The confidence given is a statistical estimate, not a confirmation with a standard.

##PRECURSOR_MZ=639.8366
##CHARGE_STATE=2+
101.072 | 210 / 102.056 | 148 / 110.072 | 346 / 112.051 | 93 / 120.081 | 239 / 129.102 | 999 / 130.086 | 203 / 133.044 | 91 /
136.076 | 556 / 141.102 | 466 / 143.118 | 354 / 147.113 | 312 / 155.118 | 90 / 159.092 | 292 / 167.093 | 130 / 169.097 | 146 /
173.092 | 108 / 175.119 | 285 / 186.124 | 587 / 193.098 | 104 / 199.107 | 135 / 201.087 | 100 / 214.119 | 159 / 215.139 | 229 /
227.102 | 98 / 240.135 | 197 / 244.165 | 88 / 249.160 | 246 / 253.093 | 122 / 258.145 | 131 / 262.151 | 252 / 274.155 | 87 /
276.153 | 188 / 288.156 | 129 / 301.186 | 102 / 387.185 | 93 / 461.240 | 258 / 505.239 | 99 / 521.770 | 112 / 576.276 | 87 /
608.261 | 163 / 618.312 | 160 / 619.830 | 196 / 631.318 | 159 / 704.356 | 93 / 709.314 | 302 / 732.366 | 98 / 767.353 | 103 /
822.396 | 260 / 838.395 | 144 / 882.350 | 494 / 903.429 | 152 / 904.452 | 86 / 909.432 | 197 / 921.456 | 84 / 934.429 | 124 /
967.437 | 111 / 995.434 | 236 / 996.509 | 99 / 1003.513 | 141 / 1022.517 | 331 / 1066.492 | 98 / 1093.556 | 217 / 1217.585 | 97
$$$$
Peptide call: [Carbamidomethyl]-KALAAGGYDVEK
Certainty: weak, 60%
Other contenders: K[Carbamidomethyl]ALAAGGYDVEK (very weak, 30%)
Assigned peaks under the best match:
E immonium: 102.056
y1-H2O: 129.102
y1-NH3: 130.086
Y immonium: 136.076
y1: 147.113
b1: 186.124
b2-NH3: 240.135
y2-H2O: 258.145
y2: 276.153
y7: 767.353
y8: 838.395
b9: 904.452
y9: 909.432
b10: 1003.513
y10: 1022.517
y11: 1093.556

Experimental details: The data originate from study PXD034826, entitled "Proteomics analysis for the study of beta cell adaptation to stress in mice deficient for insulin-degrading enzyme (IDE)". Material from Mus musculus was analysed. Sample conditions: strain: NOD; material: pancreatic islets. Proteolysis was carried out with trypsin. Source instrument: timsTOF. The peak lists were processed by MaxQuant, which moves fragments of known charge to their 1+ m/z.